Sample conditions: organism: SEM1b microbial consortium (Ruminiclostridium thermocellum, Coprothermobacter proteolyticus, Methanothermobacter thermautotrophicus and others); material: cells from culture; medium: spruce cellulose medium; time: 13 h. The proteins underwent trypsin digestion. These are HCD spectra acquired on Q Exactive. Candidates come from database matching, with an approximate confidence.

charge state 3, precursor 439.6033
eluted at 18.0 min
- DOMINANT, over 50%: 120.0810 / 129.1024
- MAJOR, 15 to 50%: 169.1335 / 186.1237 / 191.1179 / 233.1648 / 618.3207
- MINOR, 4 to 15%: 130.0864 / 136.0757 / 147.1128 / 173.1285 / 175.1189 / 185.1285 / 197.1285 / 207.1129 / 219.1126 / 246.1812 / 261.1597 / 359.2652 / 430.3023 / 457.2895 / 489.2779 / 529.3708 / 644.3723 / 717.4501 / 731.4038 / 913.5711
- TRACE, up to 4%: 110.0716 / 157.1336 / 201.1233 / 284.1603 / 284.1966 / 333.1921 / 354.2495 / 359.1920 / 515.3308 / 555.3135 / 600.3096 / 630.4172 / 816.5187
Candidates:
  AFGKPVSTVALVK 0.99
PTMs: none | Chemical formula: C62H105N15O16 | Theoretical neutral mass: 1315.7864 Da | Explained intensity: 75% | Protein match: Large ribosomal subunit protein uL16 (rpl10e, O27191) | Position in protein: 103-115 | Residues whose order the peaks leave open: A1-F2, G3-K4
Peak annotations:
120.0810  immonium F
129.1024  y1-18
191.1179  a2
186.1237  int(GK)
169.1335  int(PV-28)
147.1128  y1
913.5711  y9
430.3023  y4
717.4501  y7
457.2895  y9(2+)
246.1812  y2
130.0864  y1-17
197.1285  int(PV)
173.1285  int(TV-28)
219.1126  b2
359.2652  y3
185.1285  int(AL)
529.3708  y5
201.1233  int(TV)
555.3135  int(PVSTVA)
284.1603  int(PVS)
630.4172  y6
816.5187  y8
333.1921  int(FGK)
157.1336  int(AL-28)
359.1920  int(STVA)
284.1966  int(VAL)